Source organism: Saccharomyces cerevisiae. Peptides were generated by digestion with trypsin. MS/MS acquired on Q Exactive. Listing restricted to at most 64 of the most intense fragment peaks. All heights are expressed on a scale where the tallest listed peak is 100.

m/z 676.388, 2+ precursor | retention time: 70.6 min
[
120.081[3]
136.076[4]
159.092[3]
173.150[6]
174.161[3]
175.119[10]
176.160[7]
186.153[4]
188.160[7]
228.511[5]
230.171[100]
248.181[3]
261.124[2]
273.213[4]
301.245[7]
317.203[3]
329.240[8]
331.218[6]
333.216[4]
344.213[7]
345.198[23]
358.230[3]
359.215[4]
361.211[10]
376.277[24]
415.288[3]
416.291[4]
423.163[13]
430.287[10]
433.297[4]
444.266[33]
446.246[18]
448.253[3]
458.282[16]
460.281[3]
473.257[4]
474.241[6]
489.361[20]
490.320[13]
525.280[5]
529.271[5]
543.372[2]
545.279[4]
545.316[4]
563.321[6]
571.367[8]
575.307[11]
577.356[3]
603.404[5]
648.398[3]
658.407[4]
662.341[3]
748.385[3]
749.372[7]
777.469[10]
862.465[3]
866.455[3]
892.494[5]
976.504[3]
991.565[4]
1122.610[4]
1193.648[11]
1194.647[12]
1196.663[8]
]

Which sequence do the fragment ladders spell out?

The 2+ precursor at m/z 676.388 corresponds to a neutral mass of 1350.761 Da.

Here is the y series, read from the C-terminus and starting from water plus a proton (19.018):
y1 376.277: +357.259 = K(+229.16)
y2 433.297: +57.020 = G
y3 490.320: +57.023 = G
y4 603.404: +113.084 = L/I
y6 777.469: +174.065 = perhaps S + S
y7 892.494: +115.025 = D
y8 991.565: +99.071 = V
From the final y ion to the whole peptide (MH+): 360.20 = M with the terminal +229.16

The b ladder begins at 1.007 (a proton) and is read from the N-terminus:
b1 361.211: +360.204 = M with the terminal +229.16
b2 460.281: +99.070 = V
b3 575.307: +115.026 = D
b4 662.341: +87.034 = S
b5 749.372: +87.031 = S
b ion 976.504: +227.132 = possibly A + R, or L/I + N, or Q + V (order not shown)
Subtract the last b ion from the whole peptide (MH+, less water): 357.25 = K(+229.16)

[TMT6plex]-MVDSSIGGK[TMT6plex], calculated mass 1350.758 Da, is the peptide that was matched. Telling L from I takes more than these masses.

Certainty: 99%
Ions assigned:
230.171 → whole tag
376.277 → y1
490.320 → y3
575.307 → b3
777.469 → y6
361.211 → b1
749.372 → b5
892.494 → y7
603.404 → y4
333.216 → a1
991.565 → y8
433.297 → y2
460.281 → b2
976.504 → b8
415.288 → y2-H2O
662.341 → b4